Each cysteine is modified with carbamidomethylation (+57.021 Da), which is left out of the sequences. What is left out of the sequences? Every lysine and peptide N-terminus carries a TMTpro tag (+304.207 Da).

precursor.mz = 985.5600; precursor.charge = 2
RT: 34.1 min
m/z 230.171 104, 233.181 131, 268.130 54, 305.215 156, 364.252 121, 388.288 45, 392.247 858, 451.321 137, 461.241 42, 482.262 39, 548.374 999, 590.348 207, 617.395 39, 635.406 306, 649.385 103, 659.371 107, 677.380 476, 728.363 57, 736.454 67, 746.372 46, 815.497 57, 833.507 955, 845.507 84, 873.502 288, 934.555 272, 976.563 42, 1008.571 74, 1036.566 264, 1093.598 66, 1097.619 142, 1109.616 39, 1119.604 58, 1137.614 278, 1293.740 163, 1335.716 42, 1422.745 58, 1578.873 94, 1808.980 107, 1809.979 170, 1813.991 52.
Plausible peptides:
1. SPTSPVYTPTSPK, very strong
Modifications: only the fixed ones
Molecular formula: C77[13C]14H146N16[15N]4O27
Monoisotopic mass: 1969.1017 Da
Intensity explained: 89%
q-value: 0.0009
Specificity: one end was not made by the enzyme
Ion assignments: 548.374 y2, 833.507 y5, 392.247 b1, 677.380 b4, 635.406 y3, 873.502 b6, 1137.614 b8, 934.555 y6, 1036.566 b7, 590.348 b3, 1293.740 y9, 305.215 intact tag, 1097.619 y7, 451.321 y1, 364.252 a1, 659.371 b4-H2O, 649.385 a4, 1578.873 y12, 845.507 a6, 1008.571 a7, 736.454 y4, 1422.745 b11, 1119.604 b8-H2O, 815.497 y5-H2O, 461.241 internal-PVYT, 1335.716 b10, 976.563 precursor-H2O^2, 482.262 internal-PTSPV, 617.395 y3-H2O, 1109.616 a8

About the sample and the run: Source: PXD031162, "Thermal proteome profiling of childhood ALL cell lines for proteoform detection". The sample was obtained from Homo sapiens. Digest: trypsin. Note that the data were acquired on Q Exactive HF with HCD fragmentation.